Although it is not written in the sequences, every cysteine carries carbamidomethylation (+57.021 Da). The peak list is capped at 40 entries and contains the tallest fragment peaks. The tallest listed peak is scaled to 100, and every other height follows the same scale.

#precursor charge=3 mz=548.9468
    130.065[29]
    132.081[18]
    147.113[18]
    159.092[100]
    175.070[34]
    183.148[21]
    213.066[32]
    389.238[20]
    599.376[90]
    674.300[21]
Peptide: DSVDKEWWPILEK
Match confidence: probable
PTMs: none | Elemental formula: C77H113N17O23 | Calculated monoisotopic mass: 1643.8195 Da | Precursor error: -0.6 ppm | Backbone bonds with an ion: 4 of 12 | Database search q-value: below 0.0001 | Measured neutral mass: 1643.819 Da
Explained peaks: 147.113 [y1]; 159.092 [W immonium]; 175.070 [a2]; 389.238 [y3]; 599.376 [y5]; 674.300 [b6]

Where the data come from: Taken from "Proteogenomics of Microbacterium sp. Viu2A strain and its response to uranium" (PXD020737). The sample derives from Microbacterium sp. Sample details: strain: Viu2A. Proteolysis: trypsin. The peptides were measured on Q Exactive HF.